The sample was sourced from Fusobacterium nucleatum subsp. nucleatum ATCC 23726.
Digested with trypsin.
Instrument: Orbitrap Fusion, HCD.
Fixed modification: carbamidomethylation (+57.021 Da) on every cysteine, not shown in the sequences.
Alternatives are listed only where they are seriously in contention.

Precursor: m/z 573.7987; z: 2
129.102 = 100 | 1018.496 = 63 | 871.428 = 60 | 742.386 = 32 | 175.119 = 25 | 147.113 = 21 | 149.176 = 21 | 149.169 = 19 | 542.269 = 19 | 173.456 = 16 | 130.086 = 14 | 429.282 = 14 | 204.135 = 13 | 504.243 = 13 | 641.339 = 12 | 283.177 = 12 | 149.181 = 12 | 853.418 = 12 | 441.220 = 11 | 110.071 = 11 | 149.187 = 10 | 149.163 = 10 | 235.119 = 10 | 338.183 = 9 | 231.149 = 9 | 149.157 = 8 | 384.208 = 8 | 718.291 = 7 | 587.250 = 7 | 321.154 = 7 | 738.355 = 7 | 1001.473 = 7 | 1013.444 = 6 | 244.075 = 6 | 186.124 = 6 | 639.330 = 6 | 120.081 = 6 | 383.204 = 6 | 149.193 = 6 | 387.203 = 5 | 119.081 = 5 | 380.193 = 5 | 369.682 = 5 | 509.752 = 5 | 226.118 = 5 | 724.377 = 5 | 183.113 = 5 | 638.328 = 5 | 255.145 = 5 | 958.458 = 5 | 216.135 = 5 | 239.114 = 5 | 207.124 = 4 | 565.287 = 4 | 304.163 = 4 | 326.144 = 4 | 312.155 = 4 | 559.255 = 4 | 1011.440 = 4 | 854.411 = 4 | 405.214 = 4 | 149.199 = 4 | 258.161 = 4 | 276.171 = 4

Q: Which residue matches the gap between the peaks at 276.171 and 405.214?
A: The gap equals 129.043 and corresponds to glutamate (E), which has a residue mass of 129.043.

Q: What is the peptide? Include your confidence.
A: KFETVTHER - confident, 99%

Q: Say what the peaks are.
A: 110.071: immonium H, 120.081: immonium F, 175.119: y1, 258.161: b2-H2O, 276.171: b2, 304.163: y2, 338.183: internal VTH, 387.203: b3-H2O, 405.214: b3, 441.220: y3, 509.752: y8++, 542.269: y4, 565.287: p-NH3++, 641.339: y5, 724.377: y6-H2O, 742.386: y6, 853.418: y7-H2O, 871.428: y7, 1001.473: y8-NH3, 1018.496: y8

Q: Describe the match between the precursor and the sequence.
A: Calc. m/z 573.7987, error -0.1 ppm.

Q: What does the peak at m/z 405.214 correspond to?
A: The peak at m/z 405.214 is b3: the first 3 residues (KFE), charge 1+.